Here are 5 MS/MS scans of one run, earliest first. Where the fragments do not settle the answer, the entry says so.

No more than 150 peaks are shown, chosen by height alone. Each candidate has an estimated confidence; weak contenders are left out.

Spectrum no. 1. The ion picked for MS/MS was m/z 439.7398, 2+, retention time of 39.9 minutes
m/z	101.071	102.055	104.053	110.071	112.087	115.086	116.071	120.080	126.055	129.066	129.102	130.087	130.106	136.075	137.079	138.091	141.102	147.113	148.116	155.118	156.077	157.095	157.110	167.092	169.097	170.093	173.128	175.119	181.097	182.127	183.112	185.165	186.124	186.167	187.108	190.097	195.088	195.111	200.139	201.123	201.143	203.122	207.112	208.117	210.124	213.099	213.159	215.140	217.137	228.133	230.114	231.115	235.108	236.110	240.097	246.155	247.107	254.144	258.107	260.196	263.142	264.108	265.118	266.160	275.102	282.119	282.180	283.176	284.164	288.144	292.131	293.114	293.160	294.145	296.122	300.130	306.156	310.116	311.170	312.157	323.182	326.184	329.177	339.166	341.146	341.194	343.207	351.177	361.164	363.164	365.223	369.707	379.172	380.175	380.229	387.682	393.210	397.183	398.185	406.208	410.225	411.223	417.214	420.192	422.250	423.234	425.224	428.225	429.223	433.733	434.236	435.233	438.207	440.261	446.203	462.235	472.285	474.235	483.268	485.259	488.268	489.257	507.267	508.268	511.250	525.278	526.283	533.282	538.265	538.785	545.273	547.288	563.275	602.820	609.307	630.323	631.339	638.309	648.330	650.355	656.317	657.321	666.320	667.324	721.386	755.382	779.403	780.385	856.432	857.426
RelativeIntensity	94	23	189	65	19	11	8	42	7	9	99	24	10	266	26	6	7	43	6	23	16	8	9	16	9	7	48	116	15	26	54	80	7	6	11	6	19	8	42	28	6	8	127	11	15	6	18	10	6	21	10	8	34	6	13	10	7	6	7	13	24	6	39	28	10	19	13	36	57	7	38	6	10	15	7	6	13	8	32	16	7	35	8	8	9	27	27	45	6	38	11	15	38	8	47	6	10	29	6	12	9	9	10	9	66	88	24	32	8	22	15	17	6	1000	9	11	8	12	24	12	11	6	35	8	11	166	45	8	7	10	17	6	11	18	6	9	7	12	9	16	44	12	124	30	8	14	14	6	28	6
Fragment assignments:
* 175.119 = y1 +R
* 538.265 = y4 +TFD
* 609.307 = y5 +A
* 666.320 = y6 +G
* 779.403 = y7 +I
* 213.159 = b2 +VI
* 157.110 = y1-H2O
* 420.192 = y3-NH3
* 185.165 = a2
* 112.087 = immonium R-NH3
* 120.080 = immonium F
* 186.167 = a2 iso1
* 667.324 = y6 iso1
Putative peptide: VIGATFDR
Chance of being right: 0.30
Probably mixed in: AYQVTVMPSGHK [z=3] - y1 147.113, b2 235.108, y3 341.194, b3 363.164, y4 428.225, b4 462.235, y5 525.278, y6 656.317, y7 755.382, y8 856.432

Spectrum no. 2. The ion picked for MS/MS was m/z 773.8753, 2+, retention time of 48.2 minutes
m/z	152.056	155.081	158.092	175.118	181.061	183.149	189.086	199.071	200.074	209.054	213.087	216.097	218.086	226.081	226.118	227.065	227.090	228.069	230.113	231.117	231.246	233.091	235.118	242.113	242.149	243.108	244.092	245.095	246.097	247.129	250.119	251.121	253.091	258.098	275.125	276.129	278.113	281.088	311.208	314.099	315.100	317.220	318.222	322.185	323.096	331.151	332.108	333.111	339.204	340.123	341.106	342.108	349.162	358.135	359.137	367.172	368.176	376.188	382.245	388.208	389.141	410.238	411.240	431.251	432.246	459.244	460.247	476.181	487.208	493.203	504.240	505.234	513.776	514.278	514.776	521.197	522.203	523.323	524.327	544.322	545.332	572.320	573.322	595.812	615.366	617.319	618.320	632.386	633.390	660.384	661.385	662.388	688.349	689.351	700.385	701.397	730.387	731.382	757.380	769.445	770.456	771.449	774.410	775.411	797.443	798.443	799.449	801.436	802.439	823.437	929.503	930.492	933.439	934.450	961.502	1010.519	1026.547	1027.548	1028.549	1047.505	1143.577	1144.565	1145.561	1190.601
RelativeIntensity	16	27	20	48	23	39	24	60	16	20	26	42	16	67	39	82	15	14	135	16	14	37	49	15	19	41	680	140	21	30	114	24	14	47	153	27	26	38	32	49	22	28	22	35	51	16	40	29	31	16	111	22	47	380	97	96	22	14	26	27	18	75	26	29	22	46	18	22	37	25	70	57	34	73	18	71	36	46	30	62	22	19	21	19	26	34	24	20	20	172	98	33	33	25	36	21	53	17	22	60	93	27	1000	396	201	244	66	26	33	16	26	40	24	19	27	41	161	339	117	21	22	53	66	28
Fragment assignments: none
Putative peptide: none found

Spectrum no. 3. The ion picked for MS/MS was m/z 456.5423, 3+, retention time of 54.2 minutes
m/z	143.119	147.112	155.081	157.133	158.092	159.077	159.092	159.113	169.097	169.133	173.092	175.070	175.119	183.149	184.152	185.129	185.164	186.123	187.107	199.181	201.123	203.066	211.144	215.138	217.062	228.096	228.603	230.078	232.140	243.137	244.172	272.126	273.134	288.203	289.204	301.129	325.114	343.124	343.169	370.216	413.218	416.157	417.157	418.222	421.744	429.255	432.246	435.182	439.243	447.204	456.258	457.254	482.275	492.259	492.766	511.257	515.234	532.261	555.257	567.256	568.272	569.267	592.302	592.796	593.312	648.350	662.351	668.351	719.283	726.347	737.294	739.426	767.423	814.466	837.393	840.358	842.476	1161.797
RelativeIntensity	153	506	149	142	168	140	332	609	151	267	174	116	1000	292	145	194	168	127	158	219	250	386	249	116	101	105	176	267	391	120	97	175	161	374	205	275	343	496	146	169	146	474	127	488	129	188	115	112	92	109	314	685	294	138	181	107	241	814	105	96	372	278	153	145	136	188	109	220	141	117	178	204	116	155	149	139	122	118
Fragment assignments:
* 175.119 = y1 +R
* 232.140 = y2 +G
* 418.222 = y3 +W
* 532.261 = y4 +N
* 416.157 = b3 +DYH
* 737.294 = b6 +YTG
* 158.092 = y1-NH3
* 515.234 = y4-NH3
* 719.283 = b6-H2O
* 159.092 = immonium W
* 417.157 = b3 iso1
Putative peptide: DYHYTGVNWGR
Chance of being right: 0.95

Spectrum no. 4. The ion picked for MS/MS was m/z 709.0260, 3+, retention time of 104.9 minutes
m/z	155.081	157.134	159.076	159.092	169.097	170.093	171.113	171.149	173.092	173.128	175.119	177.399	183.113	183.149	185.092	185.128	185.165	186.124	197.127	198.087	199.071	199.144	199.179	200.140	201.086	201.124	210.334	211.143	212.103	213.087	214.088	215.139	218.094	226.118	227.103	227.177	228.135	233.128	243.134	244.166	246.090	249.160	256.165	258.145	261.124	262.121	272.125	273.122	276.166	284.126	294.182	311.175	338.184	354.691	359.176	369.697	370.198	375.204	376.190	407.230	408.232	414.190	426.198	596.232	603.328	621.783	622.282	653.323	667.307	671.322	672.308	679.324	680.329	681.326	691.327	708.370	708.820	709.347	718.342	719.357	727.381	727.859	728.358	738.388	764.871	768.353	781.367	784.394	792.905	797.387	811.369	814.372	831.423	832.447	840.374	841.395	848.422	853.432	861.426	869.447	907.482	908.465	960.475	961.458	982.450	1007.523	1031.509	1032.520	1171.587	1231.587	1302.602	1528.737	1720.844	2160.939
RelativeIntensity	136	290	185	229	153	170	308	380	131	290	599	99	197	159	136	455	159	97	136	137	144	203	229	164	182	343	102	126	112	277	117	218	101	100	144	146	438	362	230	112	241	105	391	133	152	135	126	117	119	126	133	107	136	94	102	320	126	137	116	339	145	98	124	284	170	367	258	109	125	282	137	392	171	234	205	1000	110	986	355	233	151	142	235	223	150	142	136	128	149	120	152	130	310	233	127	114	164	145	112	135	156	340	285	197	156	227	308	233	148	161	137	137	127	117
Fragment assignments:
* 175.119 = y1 +R
* 679.324 = y5
* 908.465 = y7 +TK
* 199.144 = b2 +VV
* 256.165 = b3 +G
* 171.149 = a2
* 680.329 = y5 iso1
Putative peptide: VVGLEVGADDYVTKPFEMR
Chance of being right: 0.90

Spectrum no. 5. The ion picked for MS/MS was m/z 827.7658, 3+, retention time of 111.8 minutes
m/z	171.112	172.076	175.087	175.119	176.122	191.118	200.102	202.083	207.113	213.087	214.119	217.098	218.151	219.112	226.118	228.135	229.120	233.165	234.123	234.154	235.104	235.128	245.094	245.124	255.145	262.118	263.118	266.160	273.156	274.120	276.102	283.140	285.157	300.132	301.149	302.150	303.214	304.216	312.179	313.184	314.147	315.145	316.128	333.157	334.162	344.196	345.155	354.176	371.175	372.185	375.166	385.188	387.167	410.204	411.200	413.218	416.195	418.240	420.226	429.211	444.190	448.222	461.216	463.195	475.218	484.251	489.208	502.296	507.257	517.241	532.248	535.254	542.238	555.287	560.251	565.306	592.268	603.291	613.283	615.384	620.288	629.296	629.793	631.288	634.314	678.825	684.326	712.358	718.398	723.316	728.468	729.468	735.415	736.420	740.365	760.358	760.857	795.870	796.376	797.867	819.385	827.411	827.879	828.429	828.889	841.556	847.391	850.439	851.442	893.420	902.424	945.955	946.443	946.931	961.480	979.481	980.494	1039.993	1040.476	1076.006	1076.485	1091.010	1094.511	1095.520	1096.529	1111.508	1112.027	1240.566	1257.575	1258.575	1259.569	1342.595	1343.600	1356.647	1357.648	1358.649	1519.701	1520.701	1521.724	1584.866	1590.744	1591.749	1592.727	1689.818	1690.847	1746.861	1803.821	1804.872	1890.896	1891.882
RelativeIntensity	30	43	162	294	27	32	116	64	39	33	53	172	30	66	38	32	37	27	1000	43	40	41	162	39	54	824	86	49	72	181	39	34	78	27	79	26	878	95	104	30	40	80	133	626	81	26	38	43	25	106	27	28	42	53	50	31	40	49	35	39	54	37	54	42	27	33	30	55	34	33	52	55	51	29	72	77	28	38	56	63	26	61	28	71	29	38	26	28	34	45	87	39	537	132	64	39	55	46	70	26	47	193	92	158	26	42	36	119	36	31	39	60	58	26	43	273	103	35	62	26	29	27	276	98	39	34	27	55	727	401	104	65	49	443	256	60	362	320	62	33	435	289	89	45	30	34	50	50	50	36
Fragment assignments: none
Putative peptide: no peptide assigned
A peptide near this m/z would explain some peaks: NFAAGMSGGVAYVYDEDGLFDKR [z=3] - y1 175.119, b2 262.118, y2 303.214, b3 333.157, y3 418.240, b5 461.216, y4 565.306, y6 735.415, y7 850.439, y8 979.481, y9 1094.511, y10 1257.575, y11 1356.647, y12 1519.701, y13 1590.744, y14 1689.818, y17 1890.896

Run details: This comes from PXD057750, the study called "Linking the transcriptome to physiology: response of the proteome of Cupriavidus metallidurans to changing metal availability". The sample was obtained from Cupriavidus metallidurans CH34. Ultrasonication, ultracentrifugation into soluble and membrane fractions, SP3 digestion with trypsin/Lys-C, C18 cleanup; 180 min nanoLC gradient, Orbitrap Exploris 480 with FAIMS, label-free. The sample: medium: Tris-buffered mineral salt medium with sodium gluconate. Proteins were cut into peptides with trypsin. Spectra were acquired by HCD fragmentation; the instrument was Orbitrap Exploris 480.